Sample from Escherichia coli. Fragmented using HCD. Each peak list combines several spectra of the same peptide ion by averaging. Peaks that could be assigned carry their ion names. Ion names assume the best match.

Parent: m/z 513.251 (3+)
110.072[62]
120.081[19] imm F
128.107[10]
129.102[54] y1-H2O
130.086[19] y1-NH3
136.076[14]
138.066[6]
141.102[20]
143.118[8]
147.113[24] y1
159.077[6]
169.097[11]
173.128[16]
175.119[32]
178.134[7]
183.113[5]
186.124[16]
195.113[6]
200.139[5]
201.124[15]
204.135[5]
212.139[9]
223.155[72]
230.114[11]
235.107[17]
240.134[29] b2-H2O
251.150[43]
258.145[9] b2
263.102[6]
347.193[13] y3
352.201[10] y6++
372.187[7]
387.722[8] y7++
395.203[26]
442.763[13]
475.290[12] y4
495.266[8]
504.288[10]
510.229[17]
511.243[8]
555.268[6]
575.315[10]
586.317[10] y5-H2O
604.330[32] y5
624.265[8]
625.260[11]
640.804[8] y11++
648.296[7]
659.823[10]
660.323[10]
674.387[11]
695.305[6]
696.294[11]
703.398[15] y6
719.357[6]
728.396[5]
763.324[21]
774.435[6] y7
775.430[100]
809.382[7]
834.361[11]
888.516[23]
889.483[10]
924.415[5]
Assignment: AK[Carboxymethyl]DFEDAVEKAEK
Probability correct: 99%
Lower-ranked matches: none in contention
Modified residues: carboxymethylation on K2
Molecular formula: C66H104N16O26
Calculated mass: 1536.7308 Da
Explained intensity: 26%
Source protein: Bifunctional aldehyde-alcohol dehydrogenase AdhE (adhE, P0A9Q7)
Stretches of unproven order: A1-K2, D3-D6, A11-E12